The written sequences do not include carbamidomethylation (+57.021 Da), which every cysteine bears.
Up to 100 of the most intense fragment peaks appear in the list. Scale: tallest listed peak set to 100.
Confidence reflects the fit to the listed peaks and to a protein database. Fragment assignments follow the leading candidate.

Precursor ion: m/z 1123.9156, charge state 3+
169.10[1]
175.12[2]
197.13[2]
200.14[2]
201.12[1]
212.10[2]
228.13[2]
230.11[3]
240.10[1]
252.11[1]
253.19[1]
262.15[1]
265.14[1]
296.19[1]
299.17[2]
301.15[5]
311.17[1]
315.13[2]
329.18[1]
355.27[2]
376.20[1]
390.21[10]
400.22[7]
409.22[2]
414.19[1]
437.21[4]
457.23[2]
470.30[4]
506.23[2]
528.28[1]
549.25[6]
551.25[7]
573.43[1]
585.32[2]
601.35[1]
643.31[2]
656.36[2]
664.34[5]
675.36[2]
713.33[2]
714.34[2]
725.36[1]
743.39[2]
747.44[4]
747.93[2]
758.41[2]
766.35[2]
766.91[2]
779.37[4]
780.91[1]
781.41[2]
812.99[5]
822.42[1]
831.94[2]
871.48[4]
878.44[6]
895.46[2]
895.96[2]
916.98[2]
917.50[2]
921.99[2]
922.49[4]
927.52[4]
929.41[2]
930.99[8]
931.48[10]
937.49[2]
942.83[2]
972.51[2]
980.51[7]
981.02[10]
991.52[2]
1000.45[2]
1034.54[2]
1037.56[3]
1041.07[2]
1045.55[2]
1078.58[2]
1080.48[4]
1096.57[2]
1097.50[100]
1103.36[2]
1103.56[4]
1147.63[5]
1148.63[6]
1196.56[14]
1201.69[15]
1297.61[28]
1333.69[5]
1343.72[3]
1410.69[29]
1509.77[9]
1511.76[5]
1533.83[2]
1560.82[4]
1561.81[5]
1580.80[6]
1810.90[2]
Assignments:
169.10	PA internal
175.12	y1
197.13	VP internal
200.14	QV-CO internal
201.12	VT internal
212.10	TQ-H2O internal
228.13	QV internal
230.11	TQ internal
299.17	QAV internal
301.15	TQA internal
311.17	QVT-H2O internal
315.13	GEQ internal
329.18	QVT internal
355.27	b3
390.21	y3
400.22	VTQA internal
457.23	LIDD internal
470.30	b4
549.25	y9²⁺
585.32	b5
656.36	b6
743.39	b7
766.35	y6
780.91	b14²⁺
781.41	b14²⁺ iso1
871.48	b8
895.46	b16²⁺
895.96	b16²⁺ iso1
921.99	b17-H2O²⁺
922.49	b17-NH3²⁺
929.41	y7
930.99	b17²⁺
980.51	b18²⁺
1000.45	y8
1034.54	b9
1078.58	b20-H2O²⁺
1080.48	y9-NH3
1097.50	y9
1147.63	b10
1148.63	b10 iso1
1196.56	y10
1297.61	y11
1333.69	b12
1410.69	y12
1509.77	y13
1560.82	b14
1561.81	b14 iso1
1580.80	y14
Proposed peptide: KLIDDASKYLGEQVTQAVITVPAYFNDSQR - firm, 99%
Mods: none
Molecular formula: C150H237N39O49
Monoisotopic mass: 3368.7252 Da
Share of listed intensity explained: 68%
Backbone bonds with an ion: 21 of 29
Observed mass: 3368.725 Da
Order taken from the database: K1-I3, G11-E12, Q13-V14, T15-Q16, F25-D27, S28-Q29

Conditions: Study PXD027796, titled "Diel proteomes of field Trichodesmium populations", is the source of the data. Digestion protease: trypsin. For these measurements the instrument was Q Exactive HF.